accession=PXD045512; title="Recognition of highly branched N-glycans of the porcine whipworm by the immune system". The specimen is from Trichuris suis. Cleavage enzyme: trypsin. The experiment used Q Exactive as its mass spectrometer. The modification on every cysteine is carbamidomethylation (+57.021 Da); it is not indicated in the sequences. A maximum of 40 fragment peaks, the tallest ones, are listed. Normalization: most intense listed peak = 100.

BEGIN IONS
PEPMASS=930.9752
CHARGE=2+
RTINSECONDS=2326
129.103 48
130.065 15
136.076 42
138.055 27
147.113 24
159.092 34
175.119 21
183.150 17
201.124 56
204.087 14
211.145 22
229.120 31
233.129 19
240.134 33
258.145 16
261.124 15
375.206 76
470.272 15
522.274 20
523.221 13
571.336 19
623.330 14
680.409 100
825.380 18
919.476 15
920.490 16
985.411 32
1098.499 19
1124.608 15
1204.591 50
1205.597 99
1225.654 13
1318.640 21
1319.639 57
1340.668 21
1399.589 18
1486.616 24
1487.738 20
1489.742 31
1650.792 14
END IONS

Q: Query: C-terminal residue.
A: It is arginine (R).

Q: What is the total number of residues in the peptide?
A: 16 residues long.

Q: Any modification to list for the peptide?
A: Nope.

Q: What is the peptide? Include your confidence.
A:
- LPYFDTTLDDPLPTPR: 0.99

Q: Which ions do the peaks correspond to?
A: 136.08 is imm(Y) | 175.12 is y1 | 183.15 is a2 | 211.15 is b2 | 470.27 is y4 | 523.22 is int(PYFD) | 680.41 is y6 | 1225.65 is y11 | 1340.67 is y12 | 1487.74 is y13 | 1650.79 is y14

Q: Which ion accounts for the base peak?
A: m/z 680.409 is y6: the last 6 residues (PLPTPR), charge 1+.

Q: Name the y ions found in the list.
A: y1, y4, y6, y11, y12, y13 and y14.

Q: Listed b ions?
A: b2.

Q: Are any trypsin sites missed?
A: There are none.